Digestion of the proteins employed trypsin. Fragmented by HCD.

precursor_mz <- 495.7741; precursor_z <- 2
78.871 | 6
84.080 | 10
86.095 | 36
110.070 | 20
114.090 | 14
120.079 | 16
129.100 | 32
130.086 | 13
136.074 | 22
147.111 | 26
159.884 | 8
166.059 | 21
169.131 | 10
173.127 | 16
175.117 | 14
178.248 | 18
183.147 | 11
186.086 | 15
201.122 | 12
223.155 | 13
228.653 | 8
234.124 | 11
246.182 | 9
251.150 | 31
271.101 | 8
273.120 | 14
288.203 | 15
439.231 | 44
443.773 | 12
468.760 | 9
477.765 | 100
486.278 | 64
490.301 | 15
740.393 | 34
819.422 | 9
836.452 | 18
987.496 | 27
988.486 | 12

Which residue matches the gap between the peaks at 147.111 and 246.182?
The peaks are 99.071 apart, matching valine (V) with residue mass 99.068.

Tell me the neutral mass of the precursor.
It comes to 989.534 Da, via (m/z − 1.00728) × 2.

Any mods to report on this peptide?
The answer is no.

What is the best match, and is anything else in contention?
LHYSPFVK
Estimated probability: 98%

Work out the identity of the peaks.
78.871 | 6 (?)
84.080 | 10 (imm K-NH3)
86.095 | 36 (imm L/I)
110.070 | 20 (imm H)
114.090 | 14 (?)
120.079 | 16 (imm F)
129.100 | 32 (y1-H2O)
130.086 | 13 (y1-NH3)
136.074 | 22 (imm Y)
147.111 | 26 (y1)
159.884 | 8 (?)
166.059 | 21 (?)
169.131 | 10 (?)
173.127 | 16 (?)
175.117 | 14 (?)
178.248 | 18 (?)
183.147 | 11 (?)
186.086 | 15 (?)
201.122 | 12 (?)
223.155 | 13 (a2)
228.653 | 8 (?)
234.124 | 11 (?)
246.182 | 9 (y2)
251.150 | 31 (b2)
271.101 | 8 (?)
273.120 | 14 (?)
288.203 | 15 (?)
439.231 | 44 (y7 2+)
443.773 | 12 (?)
468.760 | 9 (?)
477.765 | 100 (?)
486.278 | 64 (?)
490.301 | 15 (y4)
740.393 | 34 (y6)
819.422 | 9 (?)
836.452 | 18 (?)
987.496 | 27 (?)
988.486 | 12 (?)

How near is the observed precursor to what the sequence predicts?
m/z calculated: 495.7740. Resulting error: +0.2 ppm.